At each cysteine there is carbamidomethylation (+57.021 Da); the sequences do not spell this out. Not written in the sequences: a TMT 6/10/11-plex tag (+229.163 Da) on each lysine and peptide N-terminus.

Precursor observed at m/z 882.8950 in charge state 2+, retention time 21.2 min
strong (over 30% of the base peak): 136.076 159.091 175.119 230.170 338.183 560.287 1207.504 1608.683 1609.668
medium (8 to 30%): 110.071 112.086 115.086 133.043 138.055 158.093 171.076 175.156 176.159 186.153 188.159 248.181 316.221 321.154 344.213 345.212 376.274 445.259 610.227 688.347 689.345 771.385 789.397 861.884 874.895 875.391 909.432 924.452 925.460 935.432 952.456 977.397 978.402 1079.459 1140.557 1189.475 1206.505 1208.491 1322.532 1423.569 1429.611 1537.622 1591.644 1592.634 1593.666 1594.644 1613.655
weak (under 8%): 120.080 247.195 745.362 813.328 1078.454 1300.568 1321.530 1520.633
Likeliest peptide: NTDQTYWCEYR
Estimated confidence: near certain, 99%
Mods: only the fixed ones
Chemical formula: C74[13C]4H110N19[15N]O25S
Precursor error: -1.2 ppm
Intensity explained: 46%
Bonds covered: 8 of 10
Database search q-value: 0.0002
Source protein: Fibroblast growth factor-binding protein 2 (FGFBP2, Q9BYJ0)
Position in protein: 65-75
Species: Homo sapiens
Observed mass: 1763.775 Da
Order not fixed by the main ion series: W7-E9
Annotated peaks:
m/z 112.086: immonium R-17
m/z 133.043: immonium C(cam)
m/z 136.076: immonium Y
m/z 158.093: y1-17
m/z 159.091: immonium W
m/z 175.119: y1
m/z 230.170: whole tag
m/z 316.221: a1
m/z 321.154: y2-17
m/z 338.183: y2
m/z 344.213: b1
m/z 445.259: b2
m/z 560.287: b3
m/z 610.227: y4-17
m/z 688.347: b4
m/z 771.385: b5-18
m/z 789.397: b5
m/z 813.328: y5
m/z 935.432: b6-17
m/z 952.456: b6

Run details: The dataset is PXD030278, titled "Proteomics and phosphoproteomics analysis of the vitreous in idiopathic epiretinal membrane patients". Sample from Homo sapiens. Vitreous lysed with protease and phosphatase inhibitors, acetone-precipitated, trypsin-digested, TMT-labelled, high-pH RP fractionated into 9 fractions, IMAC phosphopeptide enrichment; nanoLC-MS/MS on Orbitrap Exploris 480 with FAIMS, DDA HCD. Sample conditions: material: vitreous humor. enzyme=trypsin. The instrument was Orbitrap Exploris 480, and the fragmentation method was HCD.